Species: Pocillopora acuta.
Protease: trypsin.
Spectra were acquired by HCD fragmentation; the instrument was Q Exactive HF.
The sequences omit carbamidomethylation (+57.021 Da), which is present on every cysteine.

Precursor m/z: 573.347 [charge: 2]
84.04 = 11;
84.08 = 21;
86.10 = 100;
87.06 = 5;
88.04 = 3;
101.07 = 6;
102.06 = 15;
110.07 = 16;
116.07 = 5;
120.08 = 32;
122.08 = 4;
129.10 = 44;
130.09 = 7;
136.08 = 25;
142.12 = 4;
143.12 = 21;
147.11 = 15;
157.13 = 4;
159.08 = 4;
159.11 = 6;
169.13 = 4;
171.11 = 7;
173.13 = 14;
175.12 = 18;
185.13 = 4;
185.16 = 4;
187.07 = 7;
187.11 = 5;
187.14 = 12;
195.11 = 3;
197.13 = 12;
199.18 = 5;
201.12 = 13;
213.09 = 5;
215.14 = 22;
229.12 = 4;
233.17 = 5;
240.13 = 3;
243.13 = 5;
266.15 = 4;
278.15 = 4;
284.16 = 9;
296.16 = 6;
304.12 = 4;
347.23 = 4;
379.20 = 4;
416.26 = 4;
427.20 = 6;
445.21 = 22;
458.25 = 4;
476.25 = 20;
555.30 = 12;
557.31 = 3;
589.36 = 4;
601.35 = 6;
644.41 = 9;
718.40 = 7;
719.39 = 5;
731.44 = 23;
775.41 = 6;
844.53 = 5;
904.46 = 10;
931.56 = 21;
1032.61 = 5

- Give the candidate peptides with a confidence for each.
  ITSISGTLVVR (prob. 0.99)

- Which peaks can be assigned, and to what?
  86.10 -> immonium L/I | 731.44 -> y7 | 215.14 -> b2 | 931.56 -> y9 | 175.12 -> y1 | 187.14 -> a2 | 197.13 -> b2-H2O | 644.41 -> y6 | 284.16 -> b3-H2O | 1032.61 -> y10 | 844.53 -> y8